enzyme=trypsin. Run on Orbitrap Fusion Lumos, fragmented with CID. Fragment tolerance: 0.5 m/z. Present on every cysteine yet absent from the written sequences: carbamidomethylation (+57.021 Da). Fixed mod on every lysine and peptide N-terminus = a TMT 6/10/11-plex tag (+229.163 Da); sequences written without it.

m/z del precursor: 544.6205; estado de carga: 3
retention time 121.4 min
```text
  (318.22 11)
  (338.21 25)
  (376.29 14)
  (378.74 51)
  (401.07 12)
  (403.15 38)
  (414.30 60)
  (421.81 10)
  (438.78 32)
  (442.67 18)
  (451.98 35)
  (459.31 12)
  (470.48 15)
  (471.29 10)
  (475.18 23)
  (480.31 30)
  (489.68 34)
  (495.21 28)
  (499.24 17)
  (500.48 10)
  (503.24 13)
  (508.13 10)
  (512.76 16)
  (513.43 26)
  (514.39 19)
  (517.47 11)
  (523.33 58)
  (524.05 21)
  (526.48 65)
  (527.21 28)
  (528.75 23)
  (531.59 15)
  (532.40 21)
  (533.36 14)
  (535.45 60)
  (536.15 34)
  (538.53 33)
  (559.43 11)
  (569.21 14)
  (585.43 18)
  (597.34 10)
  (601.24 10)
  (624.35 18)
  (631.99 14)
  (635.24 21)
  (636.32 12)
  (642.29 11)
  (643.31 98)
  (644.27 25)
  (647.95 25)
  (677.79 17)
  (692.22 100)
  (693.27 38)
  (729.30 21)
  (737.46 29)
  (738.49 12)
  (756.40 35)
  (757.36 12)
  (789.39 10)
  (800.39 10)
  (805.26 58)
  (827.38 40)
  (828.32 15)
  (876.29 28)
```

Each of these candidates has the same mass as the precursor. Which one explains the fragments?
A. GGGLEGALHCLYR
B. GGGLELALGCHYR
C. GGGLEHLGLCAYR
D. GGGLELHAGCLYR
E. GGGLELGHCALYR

Select B (GGGLELALGCHYR). The b and y ion matches total 8 for A, 18 for B, 10 for C, 11 for D and 11 for E.

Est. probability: 99%
What each peak is: 338.21 y(2), 378.74 b(6)²⁺, 403.15 y(6)²⁺, 414.30 b(7)²⁺, 438.78 y(7)²⁺, 475.18 y(3), 495.21 y(8)²⁺, 499.24 b(9)²⁺, 538.53 parent-H2O³⁺, 635.24 y(4), 643.31 b(5), 644.27 b(5)+i, 647.95 b(11)²⁺, 692.22 y(5), 693.27 y(5)+i, 729.30 b(12)²⁺, 756.40 b(6), 757.36 b(6)+i, 805.26 y(6), 827.38 b(7), 828.32 b(7)+i, 876.29 y(7)